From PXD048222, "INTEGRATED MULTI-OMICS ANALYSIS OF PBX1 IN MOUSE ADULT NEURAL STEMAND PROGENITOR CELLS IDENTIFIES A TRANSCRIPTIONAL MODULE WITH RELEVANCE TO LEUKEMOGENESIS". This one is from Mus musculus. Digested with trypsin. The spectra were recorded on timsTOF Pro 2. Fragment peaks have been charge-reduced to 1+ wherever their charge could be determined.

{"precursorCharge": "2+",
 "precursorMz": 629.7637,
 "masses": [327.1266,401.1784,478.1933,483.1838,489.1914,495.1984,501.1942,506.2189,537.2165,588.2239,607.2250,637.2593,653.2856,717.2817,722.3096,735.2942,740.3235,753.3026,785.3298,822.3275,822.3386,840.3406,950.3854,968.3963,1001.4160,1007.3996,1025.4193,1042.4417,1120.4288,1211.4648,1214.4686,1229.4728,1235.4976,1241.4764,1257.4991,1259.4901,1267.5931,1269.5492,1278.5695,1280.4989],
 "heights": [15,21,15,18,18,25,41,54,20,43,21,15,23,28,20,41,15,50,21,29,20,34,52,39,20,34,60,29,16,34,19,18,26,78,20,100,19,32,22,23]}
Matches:
* EQSSSSFSQGQS: very high, 99%
Chemical formula: C49H75N15O24
Monoisotopic mass: 1257.5109 Da
Precursor error: +1.5 ppm
Matched intensity: 50%
Source protein: Keratin, type I cytoskeletal 16 (KRT16, P08779)
Protein positions: 461-472
Protein's organism: Homo sapiens
Observed mass: 1257.513 Da
Cleavage: one end was not made by the enzyme
Residues whose order the peaks leave open: E1-Q2, Q11-S12
Ion assignments:
* 327.1266 = b3-H2O
* 401.1784 = y4-H2O
* 489.1914 = y5-NH3
* 501.1942 = b5-H2O
* 506.2189 = y5
* 588.2239 = b6-H2O
* 653.2856 = y6
* 722.3096 = y7-H2O
* 735.2942 = b7-H2O
* 740.3235 = y7
* 753.3026 = b7
* 822.3275 = b8-H2O
* 840.3406 = b8
* 950.3854 = b9-H2O
* 968.3963 = b9
* 1001.4160 = y10
* 1007.3996 = b10-H2O
* 1025.4193 = b10